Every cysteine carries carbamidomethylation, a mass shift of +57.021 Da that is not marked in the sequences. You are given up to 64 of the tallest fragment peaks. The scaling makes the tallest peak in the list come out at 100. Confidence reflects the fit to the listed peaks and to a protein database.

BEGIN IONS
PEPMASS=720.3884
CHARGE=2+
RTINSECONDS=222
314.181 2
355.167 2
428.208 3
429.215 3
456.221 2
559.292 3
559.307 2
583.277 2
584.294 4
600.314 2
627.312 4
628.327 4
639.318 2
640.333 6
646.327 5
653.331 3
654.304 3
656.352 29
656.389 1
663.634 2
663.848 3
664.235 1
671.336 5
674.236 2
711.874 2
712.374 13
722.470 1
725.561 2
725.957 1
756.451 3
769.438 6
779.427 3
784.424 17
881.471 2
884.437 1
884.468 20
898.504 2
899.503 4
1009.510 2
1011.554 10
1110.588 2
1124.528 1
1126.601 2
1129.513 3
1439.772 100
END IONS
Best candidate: LAENKDLPQQQR 0.99
Modifications: none | Chemical formula: C60H102N20O21 | Theoretical neutral mass: 1438.7528 Da | Explained intensity: 70% | Cleavages seen: 8 of 11 | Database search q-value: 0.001 | Protein: EF-hand calcium-binding domain-containing protein 5 (Efcab5, A0JP43) | Residues: 252-263 | Taxon: Mus musculus | Precursor neutral mass: 1438.762 Da
Identified fragments:
* 428.21 = b4
* 559.29 = y4
* 628.33 = y10(2+)
* 639.32 = y5-NH3
* 653.33 = b6-H2O
* 654.30 = b6-NH3
* 656.35 = y5
* 663.85 = y11(2+)
* 671.34 = b6
* 711.87 = precursor-NH3(2+)
* 769.44 = y6
* 784.42 = b7
* 881.47 = b8
* 884.47 = y7
* 1126.60 = y9
* 1439.77 = precursor

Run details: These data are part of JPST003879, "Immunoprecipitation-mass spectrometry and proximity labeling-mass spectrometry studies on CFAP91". Sample from Mus musculus. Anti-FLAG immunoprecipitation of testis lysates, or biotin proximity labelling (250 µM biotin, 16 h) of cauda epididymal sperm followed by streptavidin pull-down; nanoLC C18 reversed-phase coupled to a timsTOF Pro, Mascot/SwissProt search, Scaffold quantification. Sample details: method: nanoLC-MS/MS, timsTOF Pro. Proteolytic enzyme: trypsin.